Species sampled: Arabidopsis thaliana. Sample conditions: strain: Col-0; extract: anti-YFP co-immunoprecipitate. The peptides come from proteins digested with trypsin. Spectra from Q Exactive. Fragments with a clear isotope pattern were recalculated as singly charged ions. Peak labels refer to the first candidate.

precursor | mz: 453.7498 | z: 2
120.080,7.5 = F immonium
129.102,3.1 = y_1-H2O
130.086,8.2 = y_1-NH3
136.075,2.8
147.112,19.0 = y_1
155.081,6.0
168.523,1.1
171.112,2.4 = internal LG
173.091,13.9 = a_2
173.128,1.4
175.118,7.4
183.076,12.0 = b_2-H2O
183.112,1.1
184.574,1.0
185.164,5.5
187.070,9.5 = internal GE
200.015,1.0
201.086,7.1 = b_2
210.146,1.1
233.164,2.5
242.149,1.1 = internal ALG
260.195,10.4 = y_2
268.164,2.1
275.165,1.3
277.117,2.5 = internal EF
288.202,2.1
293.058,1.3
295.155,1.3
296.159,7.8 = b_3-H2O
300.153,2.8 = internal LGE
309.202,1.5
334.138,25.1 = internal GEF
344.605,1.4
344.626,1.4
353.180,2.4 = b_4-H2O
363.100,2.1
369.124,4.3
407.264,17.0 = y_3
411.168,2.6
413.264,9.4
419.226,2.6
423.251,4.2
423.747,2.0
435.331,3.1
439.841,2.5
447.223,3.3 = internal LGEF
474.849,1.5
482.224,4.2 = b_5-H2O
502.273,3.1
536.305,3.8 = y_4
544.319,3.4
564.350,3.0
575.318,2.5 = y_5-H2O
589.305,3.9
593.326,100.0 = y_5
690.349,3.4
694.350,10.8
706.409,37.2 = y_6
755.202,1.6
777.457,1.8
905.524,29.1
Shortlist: {"EALGEFIK": 0.99}
Mods: none
Calculated mass: 905.4858 Da
Bond coverage: 6 of 7
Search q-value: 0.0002
Stretches of unproven order: E1-A2